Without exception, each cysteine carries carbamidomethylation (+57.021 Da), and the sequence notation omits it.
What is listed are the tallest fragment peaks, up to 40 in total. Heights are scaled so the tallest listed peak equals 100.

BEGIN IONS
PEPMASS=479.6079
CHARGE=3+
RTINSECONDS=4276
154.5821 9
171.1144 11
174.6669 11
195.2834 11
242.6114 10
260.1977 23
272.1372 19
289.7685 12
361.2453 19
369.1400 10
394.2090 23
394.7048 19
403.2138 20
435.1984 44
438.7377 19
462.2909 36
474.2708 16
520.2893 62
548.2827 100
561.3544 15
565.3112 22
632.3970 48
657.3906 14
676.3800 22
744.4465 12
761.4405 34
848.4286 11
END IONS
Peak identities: [(171.11, "AV internal"), (260.20, "y2"), (272.14, "b2"), (361.25, "y3"), (394.21, "b6-H2O++"), (394.70, "b6-NH3++"), (403.21, "b6++"), (435.20, "b3"), (438.74, "b7++"), (462.29, "y4"), (520.29, "a4"), (548.28, "b4"), (561.35, "y5"), (632.40, "y6"), (676.38, "b5"), (761.44, "y7")]
Proposed peptides:
#1 RDYLKEAVTTLK	confident, 99%
Mods: none
Chemical formula: C64H109N17O20
Monoisotopic mass: 1435.8035 Da
Error: -1.1 ppm
Intensity explained: 79%
Backbone bonds with an ion: 9 of 11
From protein: Leucine-rich PPR motif-containing protein, mitochondrial (LRPPRC, P42704)
Taxon: Homo sapiens

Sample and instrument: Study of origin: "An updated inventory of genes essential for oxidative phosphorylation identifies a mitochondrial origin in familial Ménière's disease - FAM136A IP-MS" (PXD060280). This one is from Homo sapiens. Cleaved with trypsin. The mass spectrometer used was Orbitrap Exploris 480, with HCD as the fragmentation method.